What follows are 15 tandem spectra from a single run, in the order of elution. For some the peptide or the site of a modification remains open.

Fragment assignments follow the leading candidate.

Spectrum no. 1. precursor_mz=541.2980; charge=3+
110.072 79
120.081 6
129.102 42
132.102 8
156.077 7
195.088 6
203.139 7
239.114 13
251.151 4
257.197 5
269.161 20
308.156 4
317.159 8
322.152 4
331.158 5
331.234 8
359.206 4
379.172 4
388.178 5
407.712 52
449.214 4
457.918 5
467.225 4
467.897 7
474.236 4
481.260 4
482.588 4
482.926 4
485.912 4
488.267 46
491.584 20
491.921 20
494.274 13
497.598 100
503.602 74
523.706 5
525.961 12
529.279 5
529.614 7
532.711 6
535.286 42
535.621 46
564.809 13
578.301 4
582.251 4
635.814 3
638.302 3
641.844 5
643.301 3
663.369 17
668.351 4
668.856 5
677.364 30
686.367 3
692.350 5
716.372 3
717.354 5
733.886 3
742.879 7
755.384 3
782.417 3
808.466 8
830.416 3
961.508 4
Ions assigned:
y1: 132.102
y2: 269.161
y5: 494.274
y8: 808.466
b7++: 407.712
b10++: 564.809
b12++: 641.844
b13++: 677.364
y2-H2O: 251.151
b13-NH3++: 668.856
p-NH3+++: 535.621
imm H: 110.072
Best hit: RAVSREDSVKPGAHL (0.90)
Protein match: Heterogeneous nuclear ribonucleoprotein A3 (HNRNPA3, P51991)
Residues: 109-123
Precursor neutral mass: 1620.872 Da
Peptide ends: one end was not made by the enzyme

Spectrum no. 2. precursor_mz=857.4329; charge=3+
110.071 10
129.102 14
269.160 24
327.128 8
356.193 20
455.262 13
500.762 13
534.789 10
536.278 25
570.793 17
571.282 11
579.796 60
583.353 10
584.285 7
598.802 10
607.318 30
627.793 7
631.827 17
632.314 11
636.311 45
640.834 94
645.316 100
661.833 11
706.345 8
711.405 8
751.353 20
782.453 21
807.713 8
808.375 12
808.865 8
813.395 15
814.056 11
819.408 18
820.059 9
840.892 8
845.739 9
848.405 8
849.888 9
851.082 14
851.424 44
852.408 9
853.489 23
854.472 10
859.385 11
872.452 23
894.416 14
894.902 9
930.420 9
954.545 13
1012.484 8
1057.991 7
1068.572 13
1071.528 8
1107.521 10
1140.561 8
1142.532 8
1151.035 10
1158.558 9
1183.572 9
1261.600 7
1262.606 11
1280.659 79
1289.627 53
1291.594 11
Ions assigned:
y2: 269.160
y3: 356.193
y4: 455.262
y5: 583.353
y6: 711.405
y7: 782.453
y8: 853.489
y9: 954.545
y10: 1068.572
y10++: 534.789
y12: 1280.659
y12++: 640.834
y13++: 706.345
b2++: 129.102
b7: 872.452
b8++: 500.762
b9++: 536.278
b10++: 579.796
b11: 1289.627
b11++: 645.316
b13++: 751.353
b14++: 808.375
b16++: 894.416
y12-H2O++: 631.827
y12-NH3++: 632.314
y16-NH3++: 840.892
b10-H2O: 1140.561
b10-H2O++: 570.793
b10-NH3++: 571.282
b11-H2O++: 636.311
b15-H2O++: 849.888
b21-NH3++: 1142.532
p-H2O+++: 851.082
p-NH3+++: 851.424
int(PDN): 327.128
imm H: 110.071
Best hit: KKERNTDQASMPDNTAAQKVSHL via the M+1 peak (0.99)
Protein match: Myosin-9 (MYH9, P35579)
Residues: 355-377
Precursor neutral mass: 2569.277 Da (M+1 peak)

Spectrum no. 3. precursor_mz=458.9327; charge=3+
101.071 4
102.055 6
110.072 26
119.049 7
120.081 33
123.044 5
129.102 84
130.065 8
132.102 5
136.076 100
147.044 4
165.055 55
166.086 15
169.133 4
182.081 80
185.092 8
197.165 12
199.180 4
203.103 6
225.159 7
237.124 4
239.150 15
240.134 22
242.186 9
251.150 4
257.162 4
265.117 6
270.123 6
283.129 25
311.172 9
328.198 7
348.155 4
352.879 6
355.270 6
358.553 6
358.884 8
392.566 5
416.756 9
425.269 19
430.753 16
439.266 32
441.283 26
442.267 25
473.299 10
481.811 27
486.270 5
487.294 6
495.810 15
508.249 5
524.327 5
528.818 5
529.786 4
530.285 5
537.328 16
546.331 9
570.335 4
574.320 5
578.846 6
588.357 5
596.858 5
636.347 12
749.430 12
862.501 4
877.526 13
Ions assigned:
y1: 182.081
y2: 283.129
b2: 242.186
b3: 355.270
b8: 877.526
b8++: 439.266
b9++: 495.810
b10++: 546.331
b11++: 596.858
y2-H2O: 265.117
b2-NH3: 225.159
b3-H2O++: 169.133
b8-NH3++: 430.753
b9-NH3++: 487.294
b10-H2O++: 537.328
int(TT-H2O): 185.092
int(TT): 203.103
int(HI): 251.150
int(KGA): 257.162
imm E: 102.055
imm H: 110.072
imm Y: 136.076
Best hit: KLLKGAEHITTY via the M+1 peak (0.99)
Protein match: Centromere protein V (CENPV, Q7Z7K6)
Residues: 193-204
Precursor neutral mass: 1373.776 Da (M+1 peak)

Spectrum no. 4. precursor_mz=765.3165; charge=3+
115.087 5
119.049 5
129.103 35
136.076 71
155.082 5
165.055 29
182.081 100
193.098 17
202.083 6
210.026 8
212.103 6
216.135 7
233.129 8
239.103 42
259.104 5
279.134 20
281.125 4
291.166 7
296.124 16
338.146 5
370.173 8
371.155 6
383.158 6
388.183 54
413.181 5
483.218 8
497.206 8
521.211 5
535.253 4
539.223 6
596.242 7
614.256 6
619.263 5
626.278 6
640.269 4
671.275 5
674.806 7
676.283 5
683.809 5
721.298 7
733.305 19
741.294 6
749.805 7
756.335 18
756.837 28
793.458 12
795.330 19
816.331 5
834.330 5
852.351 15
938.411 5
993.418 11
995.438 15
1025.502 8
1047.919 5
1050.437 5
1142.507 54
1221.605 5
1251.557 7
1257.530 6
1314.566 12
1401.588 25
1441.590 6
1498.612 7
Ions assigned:
y1: 182.081
y2: 239.103
y3: 296.124
y4: 383.158
y6: 497.206
y10: 795.330
y11: 852.351
b3: 202.083
b6: 619.263
b7: 676.283
b8: 733.305
b10: 993.418
b11: 1050.437
b15: 1441.590
b15++: 721.298
b16: 1498.612
b16++: 749.805
y11-H2O: 834.330
b16-NH3++: 741.294
b25-NH3++: 1047.919
int(GP): 155.082
int(GGP): 212.103
int(GGSG): 259.104
int(PGGSGG): 413.181
imm Y: 136.076
Best hit: GGSRNM(+15.99)GGPYGGGNYGPGGSGGSGGY via the M+1 peak (0.99)
Protein match: Heterogeneous nuclear ribonucleoproteins A2/B1 (HNRNPA2B1, P22626)
Residues: 322-347
Precursor neutral mass: 2292.928 Da (M+1 peak)

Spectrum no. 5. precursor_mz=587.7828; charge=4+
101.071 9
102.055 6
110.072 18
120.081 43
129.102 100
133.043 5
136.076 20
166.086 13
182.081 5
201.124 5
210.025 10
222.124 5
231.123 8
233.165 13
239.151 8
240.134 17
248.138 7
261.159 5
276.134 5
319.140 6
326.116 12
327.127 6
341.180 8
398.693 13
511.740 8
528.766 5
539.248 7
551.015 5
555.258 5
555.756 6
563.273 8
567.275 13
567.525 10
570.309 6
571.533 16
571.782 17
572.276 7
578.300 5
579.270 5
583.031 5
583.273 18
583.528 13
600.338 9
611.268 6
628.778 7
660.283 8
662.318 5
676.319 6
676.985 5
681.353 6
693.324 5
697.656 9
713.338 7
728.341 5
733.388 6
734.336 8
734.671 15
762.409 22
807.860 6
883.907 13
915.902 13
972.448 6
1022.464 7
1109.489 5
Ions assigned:
y1: 166.086
y2: 326.116
y5: 681.353
y5++: 341.180
y6++: 398.693
y8: 1022.464
y8++: 511.740
y9: 1109.489
y9++: 555.258
y10++: 628.778
y13++: 807.860
y15++: 915.902
y16++: 972.448
y17+++: 697.656
b6: 733.388
y15-CH4SO++: 883.907
b2-H2O: 239.151
b2-NH3: 240.134
b2-H2O++: 120.081
p-CH4SO++++: 571.533
p-H2O++++: 583.031
p-NH3++++: 583.273
imm Q: 101.071
imm E: 102.055
imm C(cam): 133.043
y9++ 13C: 555.756
p-CH4SO++++ 13C: 571.782
p-NH3++++ 13C: 583.528
Best hit: KQFLSETEKM(+15.99)SPEDRAKC(+57.02)F via the M+1 peak (0.99)
Protein match: Ubiquitin carboxyl-terminal hydrolase isozyme L1 (UCHL1, P09936)
Residues: 115-133
Precursor neutral mass: 2347.102 Da (M+1 peak)

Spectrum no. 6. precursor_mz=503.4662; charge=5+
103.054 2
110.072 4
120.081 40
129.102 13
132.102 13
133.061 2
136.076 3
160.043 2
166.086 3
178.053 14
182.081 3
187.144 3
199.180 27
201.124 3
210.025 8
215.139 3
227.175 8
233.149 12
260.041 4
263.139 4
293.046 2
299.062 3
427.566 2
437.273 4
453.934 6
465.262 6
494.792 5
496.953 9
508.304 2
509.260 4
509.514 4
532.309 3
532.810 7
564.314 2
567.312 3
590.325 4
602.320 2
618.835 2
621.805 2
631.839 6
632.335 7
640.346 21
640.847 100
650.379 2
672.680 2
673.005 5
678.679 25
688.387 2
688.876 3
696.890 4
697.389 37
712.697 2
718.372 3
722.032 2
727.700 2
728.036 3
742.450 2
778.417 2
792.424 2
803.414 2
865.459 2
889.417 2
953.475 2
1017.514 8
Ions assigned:
y1: 132.102
y2: 233.149
b2++: 129.102
b6: 792.424
b15+++: 602.320
b17++: 1017.514
b17+++: 678.679
b18+++: 727.700
y2-H2O: 215.139
imm F: 120.081
imm Y: 136.076
b18+++ 13C: 728.036
Best hit: KKKYEDEINKRTAAENDFVTL via the M+1 peak (0.90)
Protein match: Keratin, type II cytoskeletal 2 epidermal (KRT2, P35908)
Residues: 265-285
Precursor neutral mass: 2512.295 Da (M+1 peak)

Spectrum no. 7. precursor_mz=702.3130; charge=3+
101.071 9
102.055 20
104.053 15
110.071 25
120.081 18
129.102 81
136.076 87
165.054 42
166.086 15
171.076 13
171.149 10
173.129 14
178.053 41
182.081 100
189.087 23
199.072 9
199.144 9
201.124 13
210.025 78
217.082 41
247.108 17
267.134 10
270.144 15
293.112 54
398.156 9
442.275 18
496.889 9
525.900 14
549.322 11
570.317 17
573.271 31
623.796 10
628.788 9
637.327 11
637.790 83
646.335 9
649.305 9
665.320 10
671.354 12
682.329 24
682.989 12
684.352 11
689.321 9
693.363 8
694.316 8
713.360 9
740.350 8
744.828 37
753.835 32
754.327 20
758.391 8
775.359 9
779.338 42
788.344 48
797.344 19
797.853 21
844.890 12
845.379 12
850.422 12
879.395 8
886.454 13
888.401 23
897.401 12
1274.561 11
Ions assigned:
y1: 182.081
y3: 398.156
b4: 570.317
b5: 671.354
b6: 758.391
b7: 886.454
b10++: 573.271
b11: 1274.561
b11++: 637.790
b13++: 753.835
b14++: 797.344
b16++: 897.401
y2-H2O: 293.112
b11-H2O++: 628.788
b12-H2O++: 694.316
b13-H2O++: 744.828
b14-H2O++: 788.344
b15-H2O++: 844.890
b15-NH3++: 845.379
b16-H2O++: 888.401
int(TS-H2O): 171.076
int(SL-CO): 173.129
int(TS): 189.087
int(SE-H2O): 199.072
int(SL): 201.124
int(SE): 217.082
imm Q: 101.071
imm E: 102.055
imm M: 104.053
imm H: 110.071
imm Y: 136.076
Best hit: LRYHTSQSGDEMTSLSEY via the M+1 peak (0.99)
Protein match: Heat shock protein HSP 90-beta (HSP90AB1, P08238)
Residues: 455-472
Precursor neutral mass: 2103.917 Da (M+1 peak)

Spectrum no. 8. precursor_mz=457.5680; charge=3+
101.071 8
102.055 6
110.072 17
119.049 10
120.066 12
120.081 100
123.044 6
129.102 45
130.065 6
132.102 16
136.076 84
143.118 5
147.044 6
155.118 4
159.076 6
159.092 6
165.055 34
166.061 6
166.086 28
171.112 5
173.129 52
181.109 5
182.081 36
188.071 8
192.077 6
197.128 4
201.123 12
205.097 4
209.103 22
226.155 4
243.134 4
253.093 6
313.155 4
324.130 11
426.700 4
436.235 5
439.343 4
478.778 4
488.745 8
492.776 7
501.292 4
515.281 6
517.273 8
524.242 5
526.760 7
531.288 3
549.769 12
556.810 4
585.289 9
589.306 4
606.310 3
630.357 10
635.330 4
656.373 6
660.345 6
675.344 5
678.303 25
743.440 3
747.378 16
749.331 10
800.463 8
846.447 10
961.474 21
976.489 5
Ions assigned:
y1: 132.102
y4: 589.306
y5: 660.345
y6: 747.378
y7: 846.447
y8: 961.474
y9++: 549.769
y10++: 585.289
b2: 201.123
b5: 524.242
b10++: 526.760
a2: 173.129
int(AHD): 324.130
imm H: 110.072
imm W: 159.092
Best hit: TVAHDVSARDWL via the M+1 peak (0.99)
Protein match: Oxaloacetate tautomerase FAHD2B, mitochondrial (FAHD2B, Q6P2I3)
Residues: 186-197
Precursor neutral mass: 1369.682 Da (M+1 peak)

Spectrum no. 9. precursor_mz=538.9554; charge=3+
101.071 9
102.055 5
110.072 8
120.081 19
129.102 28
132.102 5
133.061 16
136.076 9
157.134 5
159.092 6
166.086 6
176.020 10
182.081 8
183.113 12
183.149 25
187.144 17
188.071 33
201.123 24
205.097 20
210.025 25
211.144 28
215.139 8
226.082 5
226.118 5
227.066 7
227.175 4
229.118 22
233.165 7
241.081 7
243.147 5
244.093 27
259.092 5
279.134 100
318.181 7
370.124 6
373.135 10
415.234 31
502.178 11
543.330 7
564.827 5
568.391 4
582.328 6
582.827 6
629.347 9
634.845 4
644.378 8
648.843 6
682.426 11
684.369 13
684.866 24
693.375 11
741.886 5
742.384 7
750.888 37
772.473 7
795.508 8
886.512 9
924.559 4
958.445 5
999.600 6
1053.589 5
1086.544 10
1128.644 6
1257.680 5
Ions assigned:
y1: 205.097
y2: 318.181
y3: 415.234
y4: 543.330
y5: 644.378
y6: 772.473
y7: 886.512
y8: 999.600
y9: 1128.644
y9++: 564.827
y10: 1257.680
y10++: 629.347
y11++: 693.375
y12++: 750.888
b2: 229.118
b11++: 648.843
y11-H2O++: 684.369
y11-NH3++: 684.866
y12-H2O++: 741.886
a2: 201.123
int(DQE): 373.135
int(DQEE): 502.178
imm Q: 101.071
imm E: 102.055
imm W: 159.092
y12-H2O++ 13C: 742.384
Best hit: IDQEELNKTKPIW via the M+1 peak (0.99)
Precursor neutral mass: 1613.844 Da (M+1 peak)

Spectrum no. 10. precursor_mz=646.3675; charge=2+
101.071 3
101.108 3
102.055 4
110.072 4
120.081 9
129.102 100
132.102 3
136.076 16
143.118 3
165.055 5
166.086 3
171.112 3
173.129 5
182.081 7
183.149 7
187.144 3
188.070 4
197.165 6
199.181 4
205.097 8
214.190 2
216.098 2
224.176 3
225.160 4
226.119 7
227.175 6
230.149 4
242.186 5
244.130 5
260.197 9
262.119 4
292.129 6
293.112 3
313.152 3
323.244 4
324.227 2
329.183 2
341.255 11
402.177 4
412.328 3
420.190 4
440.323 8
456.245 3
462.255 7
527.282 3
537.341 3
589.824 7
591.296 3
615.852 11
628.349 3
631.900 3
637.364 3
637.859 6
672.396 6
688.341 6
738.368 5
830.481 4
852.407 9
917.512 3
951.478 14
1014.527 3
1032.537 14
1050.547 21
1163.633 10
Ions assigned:
y1: 132.102
y2: 260.197
y4: 462.255
y5: 591.296
y6: 738.368
y7: 852.407
y8: 951.478
y9: 1050.547
y10: 1163.633
b2: 242.186
b3: 341.255
b4: 440.323
b7: 830.481
b8: 917.512
b9: 1032.537
b2-H2O: 224.176
b2-NH3: 225.160
b3-H2O: 323.244
b3-NH3: 324.227
b5-NH3: 537.341
b9-H2O: 1014.527
a1: 101.108
a2: 214.190
a4: 412.328
p-H2O++: 637.364
p-NH3++: 637.859
imm E: 102.055
imm F: 120.081
Best hit: KLVVNFESDKL (0.99)
Protein match: Protein-glutamine gamma-glutamyltransferase 2 (TGM2, P21980)
Residues: 663-673
Precursor neutral mass: 1290.720 Da
Peptide ends: one end was not made by the enzyme

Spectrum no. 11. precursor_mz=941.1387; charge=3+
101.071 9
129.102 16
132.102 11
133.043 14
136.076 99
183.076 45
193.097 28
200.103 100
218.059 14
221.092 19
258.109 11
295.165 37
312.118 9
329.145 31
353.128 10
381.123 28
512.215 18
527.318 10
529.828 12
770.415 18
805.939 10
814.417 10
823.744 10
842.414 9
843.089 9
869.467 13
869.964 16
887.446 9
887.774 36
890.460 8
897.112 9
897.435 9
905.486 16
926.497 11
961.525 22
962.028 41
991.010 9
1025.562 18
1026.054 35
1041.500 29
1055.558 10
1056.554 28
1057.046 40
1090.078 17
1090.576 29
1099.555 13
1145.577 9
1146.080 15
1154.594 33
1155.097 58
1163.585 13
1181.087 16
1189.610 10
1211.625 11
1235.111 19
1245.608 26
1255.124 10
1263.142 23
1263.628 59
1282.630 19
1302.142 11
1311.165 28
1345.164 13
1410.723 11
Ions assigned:
y1: 132.102
y2: 295.165
y4: 512.215
y15++: 890.460
y23++: 1311.165
b2: 200.103
b3: 329.145
b10: 1041.500
b11: 1154.594
b12: 1282.630
b13: 1410.723
b16++: 869.964
b17++: 905.486
b18++: 962.028
b19++: 1026.054
b20++: 1090.576
b21++: 1155.097
b22++: 1235.111
b23++: 1263.628
b24++: 1345.164
y23-H2O++: 1302.142
b2-NH3: 183.076
b3-NH3: 312.118
b21-H2O++: 1146.080
b23-NH3++: 1255.124
int(GY-CO): 193.097
int(C(+57.02)G): 218.059
int(GY): 221.092
int(QE): 258.109
int(C(+57.02)GY): 381.123
imm Q: 101.071
imm C(cam): 133.043
imm Y: 136.076
Best hit: AQEAEAARVDLQKKAQ(+0.98)ALQEEC(+57.02)GYL via the M+1 peak (0.30); alternatively AQEAEAARVDLQKKAQALQEEC(+57.02)GYL via the M+2 peak (0.30); alternatively AQEAEAARVDLQKKAQALQ(+0.98)EEC(+57.02)GYL via the M+1 peak (0.15); alternatively AQEAEAARVDLQ(+0.98)KKAQALQEEC(+57.02)GYL via the M+1 peak (0.15)
Deamidation and a 13C precursor both add about 1 Da.
Protein match: Neurofilament heavy polypeptide (NEFH, P12036)
Residues: 206-230
Precursor neutral mass: 2820.394 Da (M+1 peak)

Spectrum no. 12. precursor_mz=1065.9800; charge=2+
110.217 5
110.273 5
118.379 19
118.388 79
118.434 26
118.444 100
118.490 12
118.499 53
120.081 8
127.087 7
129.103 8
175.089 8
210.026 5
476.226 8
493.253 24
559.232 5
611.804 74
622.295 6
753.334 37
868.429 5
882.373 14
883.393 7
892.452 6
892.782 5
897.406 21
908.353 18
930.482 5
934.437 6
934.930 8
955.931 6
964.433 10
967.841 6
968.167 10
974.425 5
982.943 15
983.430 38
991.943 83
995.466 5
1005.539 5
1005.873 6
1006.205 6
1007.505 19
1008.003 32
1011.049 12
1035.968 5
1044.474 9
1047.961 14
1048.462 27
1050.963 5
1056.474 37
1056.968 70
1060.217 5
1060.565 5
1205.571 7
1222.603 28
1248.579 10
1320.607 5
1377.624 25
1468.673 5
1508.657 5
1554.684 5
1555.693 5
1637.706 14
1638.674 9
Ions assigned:
y4: 493.253
y5: 622.295
y6: 753.334
y7: 882.373
y8: 995.466
y10: 1222.603
y10++: 611.804
y19++: 964.433
b8: 559.232
b11: 908.353
b14: 1248.579
b15: 1377.624
b16: 1508.657
b17: 1637.706
b18++: 897.406
b20++: 982.943
y4-NH3: 476.226
y10-NH3: 1205.571
y11-NH3: 1320.607
y13-NH3: 1554.684
y19-NH3++: 955.931
b20-NH3++: 974.425
a2: 175.089
p-H2O++: 1056.474
p-NH3++: 1056.968
imm F: 120.081
y13-NH3 13C: 1555.693
Best hit: AMGGGGGASFDRAIEMERGNF via the M+1 peak (0.99)
Protein match: Heterogeneous nuclear ribonucleoprotein M (HNRNPM, P52272)
Residues: 610-630
Precursor neutral mass: 2129.945 Da (M+1 peak)

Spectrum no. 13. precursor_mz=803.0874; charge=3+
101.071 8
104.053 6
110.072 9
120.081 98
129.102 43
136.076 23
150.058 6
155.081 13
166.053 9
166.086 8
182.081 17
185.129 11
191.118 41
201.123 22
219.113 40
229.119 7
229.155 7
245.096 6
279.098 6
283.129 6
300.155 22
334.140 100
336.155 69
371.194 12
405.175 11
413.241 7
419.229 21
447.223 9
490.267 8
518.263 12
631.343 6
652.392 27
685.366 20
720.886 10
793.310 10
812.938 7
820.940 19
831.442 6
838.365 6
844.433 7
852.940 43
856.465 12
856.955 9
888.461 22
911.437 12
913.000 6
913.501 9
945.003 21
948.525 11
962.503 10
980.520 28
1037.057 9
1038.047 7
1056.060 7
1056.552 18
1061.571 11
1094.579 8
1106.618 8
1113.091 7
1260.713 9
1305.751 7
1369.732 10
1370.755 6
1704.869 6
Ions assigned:
y1: 182.081
y3: 336.155
y8: 962.503
y9: 1061.571
y11: 1260.713
y15: 1704.869
y15++: 852.940
y16++: 888.461
y17++: 945.003
y18++: 980.520
y19++: 1037.057
y20++: 1094.579
b2: 219.113
b3: 334.140
b4: 447.223
b5: 518.263
b6: 631.343
b21++: 1113.091
y15-CH4SO++: 820.940
y15-NH3++: 844.433
y16-CH4SO++: 856.465
y18-CH4SO++: 948.525
b17-NH3++: 913.000
a2: 191.118
a4: 419.229
a5: 490.267
int(PG): 155.081
int(IA): 185.129
int(DI-CO): 201.123
int(DI): 229.119
int(PM(+15.99)): 245.096
int(ADI): 300.155
int(ADIA): 371.194
int(DIAL): 413.241
imm Q: 101.071
imm M: 104.053
imm F: 120.081
imm Y: 136.076
b17-NH3++ 13C: 913.501
Best hit: FADIALAPM(+15.99)EAAKVRIQTQPGY via the M+1 peak (0.98)
Protein match: Solute carrier family 25 member 3 (SLC25A3, Q00325)
Residues: 175-196
Precursor neutral mass: 2406.240 Da (M+1 peak)

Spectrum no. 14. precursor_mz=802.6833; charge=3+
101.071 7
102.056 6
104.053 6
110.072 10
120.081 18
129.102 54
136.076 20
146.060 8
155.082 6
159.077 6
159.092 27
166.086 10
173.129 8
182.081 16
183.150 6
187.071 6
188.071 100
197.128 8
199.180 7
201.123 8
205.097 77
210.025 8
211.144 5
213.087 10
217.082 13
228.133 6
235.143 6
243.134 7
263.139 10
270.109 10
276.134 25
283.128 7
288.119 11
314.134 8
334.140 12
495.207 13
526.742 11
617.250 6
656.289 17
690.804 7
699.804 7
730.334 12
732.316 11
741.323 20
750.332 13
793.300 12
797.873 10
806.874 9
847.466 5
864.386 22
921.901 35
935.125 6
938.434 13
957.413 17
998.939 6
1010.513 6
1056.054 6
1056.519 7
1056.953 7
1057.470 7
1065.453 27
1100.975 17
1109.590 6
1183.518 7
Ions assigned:
y1: 205.097
y2: 276.134
y7: 793.300
b5: 617.250
b6: 730.334
b8: 938.434
b9++: 526.742
b10: 1183.518
b11++: 656.289
b12++: 699.804
b13++: 750.332
b14++: 806.874
b15++: 864.386
b16++: 921.901
b17++: 957.413
b19++: 1065.453
b20++: 1100.975
b12-H2O++: 690.804
b13-H2O++: 741.323
b14-H2O++: 797.873
b18-H2O++: 998.939
b19-NH3++: 1056.953
int(DA-CO): 159.077
int(DA): 187.071
int(TD): 217.082
int(EI): 243.134
int(DAT-H2O): 270.109
int(DAT): 288.119
imm Q: 101.071
imm E: 102.056
imm M: 104.053
imm H: 110.072
imm W: 159.092
Best hit: SDREEIAHNMQSTLDDATDAW via the M+1 peak (0.99)
Protein match: Stomatin (STOM, P27105)
Residues: 165-185
Precursor neutral mass: 2405.028 Da (M+1 peak)

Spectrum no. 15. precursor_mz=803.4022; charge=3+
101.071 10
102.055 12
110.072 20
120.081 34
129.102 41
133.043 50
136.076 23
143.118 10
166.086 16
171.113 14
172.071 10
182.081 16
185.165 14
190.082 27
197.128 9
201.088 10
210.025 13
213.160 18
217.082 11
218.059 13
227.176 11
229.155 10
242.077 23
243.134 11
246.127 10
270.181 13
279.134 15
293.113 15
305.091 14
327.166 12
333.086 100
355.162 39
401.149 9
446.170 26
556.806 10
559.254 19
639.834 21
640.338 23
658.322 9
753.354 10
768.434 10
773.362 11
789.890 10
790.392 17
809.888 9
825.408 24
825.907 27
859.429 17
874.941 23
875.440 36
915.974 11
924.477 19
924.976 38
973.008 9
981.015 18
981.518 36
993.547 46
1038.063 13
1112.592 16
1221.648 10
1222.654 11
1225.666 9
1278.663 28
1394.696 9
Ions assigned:
y6: 768.434
y8: 993.547
y10: 1221.648
y11: 1278.663
y11++: 639.834
y14++: 789.890
y15++: 825.408
y16++: 874.941
y17++: 924.477
y18++: 981.015
b3: 333.086
b4: 446.170
b5: 559.254
b6: 658.322
y2-H2O: 227.176
a3: 305.091
int(VVA): 270.181
int(PQT): 327.166
int(DGPM): 401.149
imm Q: 101.071
imm E: 102.055
imm H: 110.072
imm C(cam): 133.043
y11++ 13C: 640.338
y14++ 13C: 790.392
y15++ 13C: 825.907
y16++ 13C: 875.440
y17++ 13C: 924.976
y18++ 13C: 981.518
y10 13C: 1222.654
Best hit: DGC(+57.02)ILVVAANDGPMPQTREHLL via the M+2 peak (0.90)
Protein match: Elongation factor Tu, mitochondrial (TUFM, P49411)
Residues: 148-169
Precursor neutral mass: 2407.185 Da (M+2 peak)

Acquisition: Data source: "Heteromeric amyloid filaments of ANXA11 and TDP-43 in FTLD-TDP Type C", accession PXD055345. The sample derives from Homo sapiens. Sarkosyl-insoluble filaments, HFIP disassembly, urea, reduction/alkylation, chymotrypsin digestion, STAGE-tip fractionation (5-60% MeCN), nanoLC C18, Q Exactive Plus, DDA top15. Conditions of this sample: material: prefrontal cortex, sarkosyl-insoluble filament extract; clinical group: FTLD-TDP type C; extract: sarkosyl-insoluble, chymotrypsin digest; fraction: 3. Peptides were generated by digestion with chymotrypsin. These are HCD spectra acquired on Q Exactive Plus.